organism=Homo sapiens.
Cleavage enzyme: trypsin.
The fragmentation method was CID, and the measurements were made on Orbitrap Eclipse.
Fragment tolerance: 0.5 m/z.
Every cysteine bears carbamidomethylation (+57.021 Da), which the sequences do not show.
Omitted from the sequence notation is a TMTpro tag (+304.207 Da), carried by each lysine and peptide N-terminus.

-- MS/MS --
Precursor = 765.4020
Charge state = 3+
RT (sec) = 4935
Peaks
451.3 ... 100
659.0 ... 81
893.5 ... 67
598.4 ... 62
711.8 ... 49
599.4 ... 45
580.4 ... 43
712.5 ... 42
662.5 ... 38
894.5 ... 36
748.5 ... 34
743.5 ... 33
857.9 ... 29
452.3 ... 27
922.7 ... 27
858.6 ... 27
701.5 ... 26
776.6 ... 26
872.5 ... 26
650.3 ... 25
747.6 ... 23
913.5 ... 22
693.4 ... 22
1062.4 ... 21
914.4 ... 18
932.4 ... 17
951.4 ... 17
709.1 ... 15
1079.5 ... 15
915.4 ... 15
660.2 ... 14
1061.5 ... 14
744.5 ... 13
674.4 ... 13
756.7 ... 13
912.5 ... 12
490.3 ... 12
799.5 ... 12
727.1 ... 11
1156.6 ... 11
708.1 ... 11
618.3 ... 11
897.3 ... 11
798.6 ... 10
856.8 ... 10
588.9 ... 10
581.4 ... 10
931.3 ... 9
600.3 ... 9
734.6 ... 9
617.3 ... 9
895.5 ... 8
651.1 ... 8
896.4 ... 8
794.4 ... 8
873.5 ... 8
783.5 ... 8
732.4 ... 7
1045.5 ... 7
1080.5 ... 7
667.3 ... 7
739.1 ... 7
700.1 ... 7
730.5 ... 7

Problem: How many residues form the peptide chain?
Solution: 13 residues long.

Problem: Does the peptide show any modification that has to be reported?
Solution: Negative.

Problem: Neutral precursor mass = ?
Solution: 2293.184 Da, where the mass equals 3 times (m/z − 1.00728).

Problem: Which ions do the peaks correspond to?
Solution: 451.3 y1, 452.3 y1 M+1, 580.4 y2, 581.4 y2 M+1, 588.9 b7^2+, 617.3 y7^2+, 662.5 b8^2+, 701.5 y9^2+, 711.8 b9^2+, 743.5 y3, 744.5 y3 M+1, 776.6 b10^2+, 794.4 b3, 872.5 y4, 873.5 y4 M+1, 893.5 b4, 894.5 b4 M+1, 922.7 b12^2+

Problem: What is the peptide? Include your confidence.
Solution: YYYVPADFVEYEK
Estimated probability: 99%

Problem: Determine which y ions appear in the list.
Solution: y1, y2, y3, y4, y7 and y9.